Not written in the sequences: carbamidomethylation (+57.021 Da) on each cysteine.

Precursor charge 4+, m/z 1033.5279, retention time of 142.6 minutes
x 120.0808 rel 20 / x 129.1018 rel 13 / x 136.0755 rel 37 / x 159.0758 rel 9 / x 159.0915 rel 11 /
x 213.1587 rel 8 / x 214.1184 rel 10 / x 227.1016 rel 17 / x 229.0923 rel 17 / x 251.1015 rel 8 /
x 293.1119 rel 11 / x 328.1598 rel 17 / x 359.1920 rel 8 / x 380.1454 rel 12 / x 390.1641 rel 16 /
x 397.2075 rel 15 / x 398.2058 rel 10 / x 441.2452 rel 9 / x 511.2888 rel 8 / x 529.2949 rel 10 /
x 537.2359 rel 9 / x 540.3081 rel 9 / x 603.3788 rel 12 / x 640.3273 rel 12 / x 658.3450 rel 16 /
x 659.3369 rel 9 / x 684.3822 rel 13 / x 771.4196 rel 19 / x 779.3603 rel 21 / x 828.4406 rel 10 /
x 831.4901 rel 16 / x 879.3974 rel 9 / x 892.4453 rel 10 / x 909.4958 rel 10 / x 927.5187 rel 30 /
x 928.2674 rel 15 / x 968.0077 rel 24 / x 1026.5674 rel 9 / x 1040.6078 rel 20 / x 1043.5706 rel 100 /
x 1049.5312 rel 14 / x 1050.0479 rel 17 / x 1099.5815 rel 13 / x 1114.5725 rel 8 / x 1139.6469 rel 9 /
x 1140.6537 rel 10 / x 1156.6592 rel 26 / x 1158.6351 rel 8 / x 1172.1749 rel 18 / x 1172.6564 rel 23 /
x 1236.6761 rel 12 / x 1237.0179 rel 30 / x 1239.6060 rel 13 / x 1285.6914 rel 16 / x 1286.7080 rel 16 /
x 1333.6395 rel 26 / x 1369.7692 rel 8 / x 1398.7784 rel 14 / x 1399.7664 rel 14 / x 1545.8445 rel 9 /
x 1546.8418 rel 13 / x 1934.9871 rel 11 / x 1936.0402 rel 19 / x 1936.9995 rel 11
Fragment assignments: 603.38 -> y5 | 831.49 -> y7 | 1043.57 -> y9 | 1156.66 -> y10 | 1285.69 -> y11 | 1398.78 -> y12 | 1545.84 -> y13 | 1934.99 -> y16 | 968.01 -> y16^2 | 1049.53 -> y17^2 | 159.08 -> b2 | 359.19 -> b4 | 529.29 -> b6 | 658.35 -> b7 | 771.42 -> b8 | 828.44 -> b9 | 927.52 -> b10 | 1040.61 -> b11 | 1139.65 -> b12 | 129.10 -> y1-18 | 398.21 -> b5-18 | 511.29 -> b6-18 | 640.33 -> b7-18 | 909.50 -> b10-18 | 1236.68 -> b13-17 | 213.16 -> internal VL | 214.12 -> internal VN | 227.10 -> internal PE | 229.09 -> internal NN | 251.10 -> internal SY | 293.11 -> internal YE | 328.16 -> internal VNN | 380.15 -> internal SYE | 390.16 -> internal EYP | 441.25 -> internal LVNN | 537.24 -> internal PEYF | 779.36 -> internal PEYFLE | 120.08 -> immonium F | 136.08 -> immonium Y | 1140.65 -> b12+i | 1546.84 -> y13+i
First choice: TGLSGLEIGVLVNNVGMSYEYPEYFLEIPDLDNTIKK
Assignment confidence: 0.99
Chemical formula: C188H292N42O60S; Monoisotopic mass: 4130.0810 Da; Intensity explained: 67%; Bonds covered: 18 of 36; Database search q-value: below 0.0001; Protein: Very-long-chain 3-oxoacyl-CoA reductase (Hsd17b12, O70503); Species: Mus musculus; Order not shown by the fragments: T1-G2, L3-S4, G5-L6, N13-E20, P22-Y24, P29-D30, L31-D32, N33-K37

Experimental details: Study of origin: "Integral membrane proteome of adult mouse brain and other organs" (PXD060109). The sample comes from Mus musculus. Recorded for this sample: genotype: wild type; material: spleen; extract: integral membrane fraction (carbonate-extracted); time: adult. The digestion used trypsin.